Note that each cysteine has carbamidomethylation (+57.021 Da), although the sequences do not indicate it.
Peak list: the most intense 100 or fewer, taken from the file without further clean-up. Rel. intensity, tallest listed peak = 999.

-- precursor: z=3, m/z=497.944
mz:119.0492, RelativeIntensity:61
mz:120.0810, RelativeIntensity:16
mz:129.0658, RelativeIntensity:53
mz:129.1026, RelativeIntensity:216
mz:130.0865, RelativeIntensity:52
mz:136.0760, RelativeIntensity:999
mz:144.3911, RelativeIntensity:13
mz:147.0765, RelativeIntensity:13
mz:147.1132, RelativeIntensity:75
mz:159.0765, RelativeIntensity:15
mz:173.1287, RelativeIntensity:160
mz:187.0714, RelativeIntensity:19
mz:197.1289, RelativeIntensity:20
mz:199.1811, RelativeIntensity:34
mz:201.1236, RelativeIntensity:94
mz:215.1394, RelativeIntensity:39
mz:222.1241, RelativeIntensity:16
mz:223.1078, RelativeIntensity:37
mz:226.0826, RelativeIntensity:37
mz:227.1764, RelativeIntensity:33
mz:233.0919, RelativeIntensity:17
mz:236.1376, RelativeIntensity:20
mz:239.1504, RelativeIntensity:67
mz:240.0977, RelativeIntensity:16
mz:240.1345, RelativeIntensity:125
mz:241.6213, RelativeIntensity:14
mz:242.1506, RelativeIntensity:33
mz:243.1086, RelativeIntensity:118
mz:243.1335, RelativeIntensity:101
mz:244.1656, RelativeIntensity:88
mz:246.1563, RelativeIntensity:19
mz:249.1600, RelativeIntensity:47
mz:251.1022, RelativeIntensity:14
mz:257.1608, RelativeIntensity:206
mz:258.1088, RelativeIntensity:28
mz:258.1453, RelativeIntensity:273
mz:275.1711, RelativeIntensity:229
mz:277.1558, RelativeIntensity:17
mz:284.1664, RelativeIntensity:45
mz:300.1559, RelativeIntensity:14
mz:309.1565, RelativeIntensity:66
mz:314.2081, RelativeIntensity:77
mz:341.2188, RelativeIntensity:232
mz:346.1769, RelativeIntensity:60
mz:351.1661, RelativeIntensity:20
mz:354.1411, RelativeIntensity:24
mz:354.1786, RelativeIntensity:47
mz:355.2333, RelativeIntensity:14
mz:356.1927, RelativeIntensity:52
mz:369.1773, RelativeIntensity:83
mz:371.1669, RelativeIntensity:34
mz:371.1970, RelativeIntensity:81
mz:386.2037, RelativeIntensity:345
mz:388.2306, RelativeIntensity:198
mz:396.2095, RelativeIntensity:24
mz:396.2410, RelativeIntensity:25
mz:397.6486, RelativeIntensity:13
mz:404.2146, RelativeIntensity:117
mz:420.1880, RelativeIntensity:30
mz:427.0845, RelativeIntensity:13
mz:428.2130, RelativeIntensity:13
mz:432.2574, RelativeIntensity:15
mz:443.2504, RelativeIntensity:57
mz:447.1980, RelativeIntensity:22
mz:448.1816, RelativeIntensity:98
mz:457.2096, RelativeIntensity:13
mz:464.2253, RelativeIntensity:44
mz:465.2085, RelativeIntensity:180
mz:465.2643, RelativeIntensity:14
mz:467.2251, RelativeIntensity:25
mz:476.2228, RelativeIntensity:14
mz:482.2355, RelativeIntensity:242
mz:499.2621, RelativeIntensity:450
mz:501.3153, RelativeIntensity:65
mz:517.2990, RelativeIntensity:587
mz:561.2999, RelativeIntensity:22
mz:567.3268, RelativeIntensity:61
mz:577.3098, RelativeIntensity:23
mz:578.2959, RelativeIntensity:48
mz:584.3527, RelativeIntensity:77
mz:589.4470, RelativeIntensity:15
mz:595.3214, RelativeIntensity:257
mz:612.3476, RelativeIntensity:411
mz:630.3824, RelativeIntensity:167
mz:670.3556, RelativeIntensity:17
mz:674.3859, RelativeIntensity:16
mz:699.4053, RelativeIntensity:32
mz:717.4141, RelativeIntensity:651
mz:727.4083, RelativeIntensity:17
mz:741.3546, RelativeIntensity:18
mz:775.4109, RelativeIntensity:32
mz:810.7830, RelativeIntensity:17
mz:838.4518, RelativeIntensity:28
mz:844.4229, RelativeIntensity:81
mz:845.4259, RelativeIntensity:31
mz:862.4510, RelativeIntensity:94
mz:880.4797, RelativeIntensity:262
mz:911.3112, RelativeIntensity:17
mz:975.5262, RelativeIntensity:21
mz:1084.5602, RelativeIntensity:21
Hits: {"KQNQLYSILEQK": "confident"}
Formula: C66H110N18O21
Explained intensity: 71%
Cleavages seen: 8 of 11
Neutral mass: 1490.810 Da
Stretches of unproven order: K1-Q2, N3-L5
Ion assignments: 147.1132 is y1, 275.1711 is y2, 404.2146 is y3, 517.2990 is y4, 630.3824 is y5, 717.4141 is y6, 880.4797 is y7, 257.1608 is b2, 612.3476 is b5, 775.4109 is b6, 862.4510 is b7, 975.5262 is b8, 129.1026 is y1-H2O, 130.0865 is y1-NH3, 258.1453 is y2-NH3, 386.2037 is y3-H2O, 699.4053 is y6-H2O, 239.1504 is b2-H2O, 240.1345 is b2-NH3, 120.0810 is b2-H2O^2+, 354.1786 is b3-NH3, 482.2355 is b4-NH3, 241.6213 is b4-NH3^2+, 595.3214 is b5-NH3, 584.3527 is a5, 173.1287 is int SI-CO, 199.1811 is int IL-CO, 201.1236 is int SI, 215.1394 is int LE-CO, 223.1078 is int YS-CO, 227.1764 is int IL, 233.0919 is int YS-H2O, 240.0977 is int EQ-H2O, 242.1506 is int QL, 243.1086 is int QN, 243.1335 is int LE, 249.1600 is int LY-CO, 251.1022 is int YS, 258.1088 is int EQ, 277.1558 is int LY, 314.2081 is int SIL, 356.1927 is int NQL, 371.1669 is int QNQ, 443.2504 is int SILE, 136.0760 is immonium Y

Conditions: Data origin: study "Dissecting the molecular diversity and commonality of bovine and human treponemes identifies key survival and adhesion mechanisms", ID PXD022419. Experimental condition: organism: Treponema phagedenis; material: cell pellet. The digesting enzyme was trypsin. Instrument = Q Exactive.